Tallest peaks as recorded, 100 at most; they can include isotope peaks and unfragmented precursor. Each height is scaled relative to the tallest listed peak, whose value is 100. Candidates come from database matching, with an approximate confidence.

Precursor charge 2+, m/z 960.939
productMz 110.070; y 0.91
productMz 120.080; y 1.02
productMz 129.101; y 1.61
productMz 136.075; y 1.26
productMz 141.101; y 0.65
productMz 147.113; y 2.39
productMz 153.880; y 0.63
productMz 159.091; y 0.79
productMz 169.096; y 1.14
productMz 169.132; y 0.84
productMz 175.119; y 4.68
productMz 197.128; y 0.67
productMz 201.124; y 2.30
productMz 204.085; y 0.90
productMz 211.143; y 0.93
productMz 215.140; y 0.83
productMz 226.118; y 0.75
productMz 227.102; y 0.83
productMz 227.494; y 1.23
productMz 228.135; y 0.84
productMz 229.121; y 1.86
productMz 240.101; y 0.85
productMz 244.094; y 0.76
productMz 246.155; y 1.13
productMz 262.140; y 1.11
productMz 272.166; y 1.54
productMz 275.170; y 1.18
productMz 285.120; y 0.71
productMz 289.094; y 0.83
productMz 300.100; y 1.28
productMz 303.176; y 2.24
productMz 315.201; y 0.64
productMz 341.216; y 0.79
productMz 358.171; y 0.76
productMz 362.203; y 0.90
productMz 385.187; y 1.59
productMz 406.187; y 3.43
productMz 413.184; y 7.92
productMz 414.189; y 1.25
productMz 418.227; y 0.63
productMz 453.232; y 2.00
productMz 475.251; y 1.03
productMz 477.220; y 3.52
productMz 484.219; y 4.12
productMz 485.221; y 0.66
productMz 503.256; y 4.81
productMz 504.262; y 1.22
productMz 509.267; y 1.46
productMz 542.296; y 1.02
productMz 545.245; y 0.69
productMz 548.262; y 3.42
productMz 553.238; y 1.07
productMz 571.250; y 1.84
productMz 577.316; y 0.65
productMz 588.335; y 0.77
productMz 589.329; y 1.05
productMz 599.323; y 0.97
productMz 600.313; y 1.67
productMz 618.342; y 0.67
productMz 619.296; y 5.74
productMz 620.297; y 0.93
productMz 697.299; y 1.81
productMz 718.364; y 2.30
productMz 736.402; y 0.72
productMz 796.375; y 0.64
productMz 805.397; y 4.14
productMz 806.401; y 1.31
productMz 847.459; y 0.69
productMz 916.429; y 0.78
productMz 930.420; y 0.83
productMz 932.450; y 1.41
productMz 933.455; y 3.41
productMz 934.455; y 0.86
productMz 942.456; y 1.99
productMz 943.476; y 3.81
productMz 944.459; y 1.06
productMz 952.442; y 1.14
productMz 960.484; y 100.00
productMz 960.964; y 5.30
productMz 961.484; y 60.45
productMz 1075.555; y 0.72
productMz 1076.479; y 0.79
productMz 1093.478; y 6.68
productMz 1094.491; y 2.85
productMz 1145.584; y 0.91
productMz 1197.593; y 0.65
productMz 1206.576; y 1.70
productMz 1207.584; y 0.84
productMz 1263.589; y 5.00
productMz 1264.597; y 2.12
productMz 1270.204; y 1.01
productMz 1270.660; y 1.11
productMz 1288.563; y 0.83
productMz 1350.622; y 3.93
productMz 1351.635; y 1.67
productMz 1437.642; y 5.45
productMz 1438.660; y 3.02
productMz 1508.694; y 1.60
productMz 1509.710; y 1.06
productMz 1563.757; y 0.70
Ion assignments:
- y1, 175.12
- y2, 246.16
- internal C[+57.0215]Q, 289.09
- b3, 300.10
- internal GVLA, 341.22
- a4, 385.19
- y3, 406.19
- b4, 413.18
- b4 M+1, 414.19
- y4, 477.22
- b5, 484.22
- b5 M+1, 485.22
- y5, 548.26
- b6-H2O, 553.24
- b6, 571.25
- y6, 619.30
- y6 M+1, 620.30
- b8-H2O, 697.30
- y7, 718.36
- y8, 805.40
- y8 M+1, 806.40
- y9-NH3, 916.43
- y9, 933.46
- y9 M+1, 934.46
- y10, 1093.48
- y10 M+1, 1094.49
- y11, 1206.58
- y11 M+1, 1207.58
- y12, 1263.59
- y12 M+1, 1264.60
- y13, 1350.62
- y13 M+1, 1351.64
- y14, 1437.64
- y15, 1508.69
- y15 M+1, 1509.71
Top hit: C[+39.9949]GVLASSGLC[+57.0215]QSVAAAC[+57.0215]AR (likely, 70%)

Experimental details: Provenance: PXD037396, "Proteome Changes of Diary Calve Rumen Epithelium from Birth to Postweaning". The biological source of the sample is Bos taurus. Rumen epithelium ground in liquid nitrogen, lysed in urea buffer, reduced, alkylated, acetone precipitated, trypsin digested and C18 desalted. Label-free nanoLC-MS/MS on a C18 column with a Q Exactive HF, data-dependent top-40 HCD. Peptides were generated by digestion with trypsin. Acquisition details: instrument Q Exactive HF, fragmentation HCD.